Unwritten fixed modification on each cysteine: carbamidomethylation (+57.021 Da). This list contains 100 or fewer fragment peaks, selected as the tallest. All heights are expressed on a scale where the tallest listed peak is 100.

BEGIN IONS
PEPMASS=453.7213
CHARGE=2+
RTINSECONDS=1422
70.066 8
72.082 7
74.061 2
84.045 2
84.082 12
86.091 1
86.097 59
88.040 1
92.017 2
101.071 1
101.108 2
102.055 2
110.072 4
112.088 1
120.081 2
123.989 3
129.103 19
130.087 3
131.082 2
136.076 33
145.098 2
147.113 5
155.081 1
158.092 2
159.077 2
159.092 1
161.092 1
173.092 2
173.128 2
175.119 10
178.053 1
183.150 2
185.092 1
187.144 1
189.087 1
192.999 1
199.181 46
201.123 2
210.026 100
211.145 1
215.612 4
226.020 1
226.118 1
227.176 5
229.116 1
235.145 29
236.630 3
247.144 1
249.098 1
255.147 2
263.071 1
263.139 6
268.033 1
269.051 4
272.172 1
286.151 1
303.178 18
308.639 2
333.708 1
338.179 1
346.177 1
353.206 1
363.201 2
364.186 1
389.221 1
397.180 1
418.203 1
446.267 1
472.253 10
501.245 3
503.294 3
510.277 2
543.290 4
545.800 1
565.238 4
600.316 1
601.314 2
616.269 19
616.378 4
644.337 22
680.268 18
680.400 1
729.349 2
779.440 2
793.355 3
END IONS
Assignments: 175.119 = y1; 303.178 = y2; 418.203 = y3; 565.238 = y4; 680.268 = y5; 793.355 = y6; 397.180 = y6(2+); 227.176 = b2; 158.092 = y1-17; 286.151 = y2-17; 501.245 = y4-64; 616.269 = y5-64; 729.349 = y6-64; 199.181 = a2; 84.045 = imm(Q-17); 86.097 = imm(L/I); 88.040 = imm(D); 101.071 = imm(Q); 112.088 = imm(R-17)
Call: LIDM[+15.9949]DQR
Probability correct: 99%
Precursor mass error: +0.4 ppm; Matched intensity: 36%; Bond coverage: 6 of 6; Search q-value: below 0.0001; Species: Ectocarpus siliculosus; Measured neutral mass: 905.428 Da

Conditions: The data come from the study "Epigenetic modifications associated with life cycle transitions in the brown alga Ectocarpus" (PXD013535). Sample species: Ectocarpus siliculosus. Sample details: strain: Ec32; material: histones from isolated nuclei; extract: acid-extracted histones, SDS-PAGE gel band, protease digest. Proteins were subjected to digestion with trypsin. Recorded with HCD fragmentation (instrument: Q Exactive HF-X).